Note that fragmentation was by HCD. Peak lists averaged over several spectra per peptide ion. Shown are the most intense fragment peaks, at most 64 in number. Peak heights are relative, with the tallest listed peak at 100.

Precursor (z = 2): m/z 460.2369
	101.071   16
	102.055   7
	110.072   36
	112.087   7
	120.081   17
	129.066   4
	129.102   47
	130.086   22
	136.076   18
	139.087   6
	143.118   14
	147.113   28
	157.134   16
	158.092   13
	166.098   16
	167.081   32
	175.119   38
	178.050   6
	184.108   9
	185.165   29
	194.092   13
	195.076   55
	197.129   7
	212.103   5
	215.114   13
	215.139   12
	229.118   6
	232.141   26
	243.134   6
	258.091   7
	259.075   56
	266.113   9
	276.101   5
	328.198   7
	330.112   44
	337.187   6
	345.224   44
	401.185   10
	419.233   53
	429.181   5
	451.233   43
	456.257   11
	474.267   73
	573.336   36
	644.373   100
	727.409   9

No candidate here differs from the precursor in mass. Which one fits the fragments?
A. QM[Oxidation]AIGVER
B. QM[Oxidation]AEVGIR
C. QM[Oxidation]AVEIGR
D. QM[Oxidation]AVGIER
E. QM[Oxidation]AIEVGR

Best fit: C
Looking at matched b and y ions, we get 4 for A, 5 for B, 7 for C, 5 for D and 5 for E.

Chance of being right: 99%
Assignments: y1 +R at 175.12, y2 +G at 232.14, y3 +I at 345.22, y4 +E at 474.27, y5 +V at 573.34, y6 +A at 644.37, b2 +QM[Oxidation] at 276.10, y1-17 at 158.09, y2-17 at 215.11, y3-17 at 328.20, y4-18 at 456.26, y7-64 at 727.41, b2-64 at 212.10, b2-18 at 258.09, b2-17 at 259.08, b3-17 at 330.11, b4-17 at 429.18, a1 at 101.07, precursor-18(2+) at 451.23, EI-28 internal at 215.14, VE internal at 229.12, EI internal at 243.13, imm(E) at 102.06, imm(R-17) at 112.09